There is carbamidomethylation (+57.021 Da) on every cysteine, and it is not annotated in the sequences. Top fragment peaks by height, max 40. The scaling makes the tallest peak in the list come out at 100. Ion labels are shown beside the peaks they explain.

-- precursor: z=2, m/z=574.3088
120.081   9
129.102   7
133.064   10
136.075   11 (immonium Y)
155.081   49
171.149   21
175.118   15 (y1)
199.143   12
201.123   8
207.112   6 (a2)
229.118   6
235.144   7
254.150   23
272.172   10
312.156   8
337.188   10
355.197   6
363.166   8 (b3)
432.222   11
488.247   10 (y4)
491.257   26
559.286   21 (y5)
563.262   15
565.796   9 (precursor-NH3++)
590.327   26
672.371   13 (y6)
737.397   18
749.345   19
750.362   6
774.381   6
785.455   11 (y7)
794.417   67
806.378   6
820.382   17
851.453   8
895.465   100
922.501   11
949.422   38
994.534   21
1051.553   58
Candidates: {"AYQLLAPESR": 0.90}
Mods: none
Elemental formula: C51H82N14O16
Calculated monoisotopic mass: 1146.6033 Da
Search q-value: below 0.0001
Organism: Mycobacterium tuberculosis
Measured neutral mass: 1146.603 Da
Residues whose order the peaks leave open: A1-Q3, P7-S9
Probable second peptide in the scan: VVEAWMGAER (2+), giving b2 199.143, y4 432.222, y5 563.262, y6 749.345, y7 820.382, y8 949.422

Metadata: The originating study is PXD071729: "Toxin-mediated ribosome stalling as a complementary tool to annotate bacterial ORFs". Taxon: Mycobacterium tuberculosis H37Rv. Cultures induced with anhydrotetracycline 36 h, labelled with azidohomoalanine 12 h; newly synthesized proteins captured on alkyne click-chemistry resin, on-column trypsin digestion; label-free LC-MS/MS on Orbitrap Eclipse. Digested with trypsin. These spectra were measured on Orbitrap Eclipse.